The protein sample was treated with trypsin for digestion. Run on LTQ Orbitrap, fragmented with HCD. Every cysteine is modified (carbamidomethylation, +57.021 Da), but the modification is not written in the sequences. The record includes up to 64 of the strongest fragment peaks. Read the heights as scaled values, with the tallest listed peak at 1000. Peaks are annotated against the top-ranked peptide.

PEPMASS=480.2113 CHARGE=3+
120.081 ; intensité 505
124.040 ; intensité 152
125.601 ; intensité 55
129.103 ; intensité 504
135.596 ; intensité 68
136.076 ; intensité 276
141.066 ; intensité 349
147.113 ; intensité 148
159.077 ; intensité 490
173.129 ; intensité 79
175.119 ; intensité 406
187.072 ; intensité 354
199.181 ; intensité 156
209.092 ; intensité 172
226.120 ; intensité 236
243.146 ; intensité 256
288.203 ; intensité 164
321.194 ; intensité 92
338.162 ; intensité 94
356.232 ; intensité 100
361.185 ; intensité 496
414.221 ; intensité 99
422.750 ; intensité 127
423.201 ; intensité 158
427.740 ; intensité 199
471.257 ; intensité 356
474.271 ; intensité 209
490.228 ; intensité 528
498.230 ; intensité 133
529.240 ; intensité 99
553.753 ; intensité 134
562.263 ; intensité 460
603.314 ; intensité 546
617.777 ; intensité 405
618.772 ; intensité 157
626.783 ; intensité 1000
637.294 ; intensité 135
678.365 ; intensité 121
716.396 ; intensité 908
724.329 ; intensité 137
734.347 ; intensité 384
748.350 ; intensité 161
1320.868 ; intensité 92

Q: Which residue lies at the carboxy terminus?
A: Arginine, i.e. R.

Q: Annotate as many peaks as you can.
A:
imm(F): 120.081
a2: 159.077
y1: 175.119
b2: 187.072
y3: 361.185
y4: 490.228
y8^2: 498.230
int EQRD: 529.240
y9-17^2: 553.753
y9^2: 562.263
y10-18^2: 617.777
y10^2: 626.783
y5: 637.294
y6: 724.329

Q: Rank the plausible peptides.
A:
* GEEQRDSFEGER - 99%
Another precursor seems to contribute: NKLEGEIR, charge 2, m/z 479.77; its peaks: b2 243.146, y2 288.203, b3 356.232, y4 474.271, y5 603.314, y6 716.396